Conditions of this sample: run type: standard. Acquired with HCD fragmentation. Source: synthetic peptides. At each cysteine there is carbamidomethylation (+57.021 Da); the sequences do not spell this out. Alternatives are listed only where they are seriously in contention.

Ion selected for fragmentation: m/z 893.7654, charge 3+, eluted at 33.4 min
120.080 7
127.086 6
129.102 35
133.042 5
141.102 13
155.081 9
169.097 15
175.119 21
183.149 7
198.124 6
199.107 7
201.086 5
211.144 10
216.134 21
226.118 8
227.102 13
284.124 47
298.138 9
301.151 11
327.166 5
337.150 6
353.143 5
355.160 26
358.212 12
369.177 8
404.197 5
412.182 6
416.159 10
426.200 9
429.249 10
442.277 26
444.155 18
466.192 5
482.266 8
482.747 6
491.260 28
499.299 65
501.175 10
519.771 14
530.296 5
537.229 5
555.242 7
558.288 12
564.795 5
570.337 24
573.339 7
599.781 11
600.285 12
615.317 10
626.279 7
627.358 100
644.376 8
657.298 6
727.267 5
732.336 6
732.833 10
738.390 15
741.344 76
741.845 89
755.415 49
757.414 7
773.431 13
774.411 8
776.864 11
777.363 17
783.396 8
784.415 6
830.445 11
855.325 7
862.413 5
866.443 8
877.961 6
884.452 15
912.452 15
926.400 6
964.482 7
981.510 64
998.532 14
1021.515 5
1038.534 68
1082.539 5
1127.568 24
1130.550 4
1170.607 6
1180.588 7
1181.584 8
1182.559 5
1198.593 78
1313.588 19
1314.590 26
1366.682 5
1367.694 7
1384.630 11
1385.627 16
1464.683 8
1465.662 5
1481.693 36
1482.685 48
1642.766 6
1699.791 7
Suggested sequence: SKPLFAEGPAEAPADCGPEQGAGPGLR
Estimated probability: 0.98
PTMs: only the fixed ones; Precursor error: -0.6 ppm; Bonds covered: 19 of 26
Peak annotations: y(7) = 627.358; y(15)++ M+1 = 741.845; y(15)++ = 741.344; y(11) = 1038.534; y(5) = 499.299; y(10) = 981.510; y(8) = 755.415; y(15) M+1 = 1482.685; internal-EGP = 284.124; y(15) = 1481.693; y(10)++ = 491.260; y(4) = 442.277; y(13) M+1 = 1314.590; internal-PEQ = 355.160; y(6) = 570.337; b(11) = 1127.568; b(2) = 216.134; y(1) = 175.119; y(13) = 1313.588; internal-PADC = 444.155; y(16)++ M+1 = 777.363; y(14) M+1 = 1385.627; y(8)-NH3 = 738.390; y(9) = 884.452; internal-PA = 169.097; b(10) = 998.532; y(11)++ = 519.771; internal-PA-CO = 141.102; internal-PE = 227.102; internal-PLF = 358.212; internal-PLFAE = 558.288; y(12)++ M+1 = 600.285; y(12)++ = 599.781; b(8) = 830.445; y(16)++ = 776.864; y(14) = 1384.630; internal-PL = 211.144; internal-PLFA = 429.249; internal-PLFAEG = 615.317; y(15)-NH3++ = 732.833; internal-PADCG = 501.175; internal-GP = 155.081; internal-PAE = 298.138; b(6) = 644.376; b(12)-NH3 = 1181.584; internal-PAEA = 369.177; y(5)-NH3 = 482.266; internal-GPA = 226.118; y(9)-H2O = 866.443; b(15)-NH3 = 1464.683; b(12)-H2O = 1180.588; internal-PL-CO = 183.149; imm. F = 120.080; b(2)-NH3 = 199.107; y(10)-NH3 = 964.482; b(5) = 573.339; y(10)-NH3++ = 482.747; y(15)-H2O++ = 732.336; internal-PEQ-H2O = 337.150; y(13)++ = 657.298; internal-GPEQ = 412.182; b(2)-H2O = 198.124; internal-GP-CO = 127.086; internal-AE = 201.086; y(11)-NH3 = 1021.515; imm. C(cam) = 133.042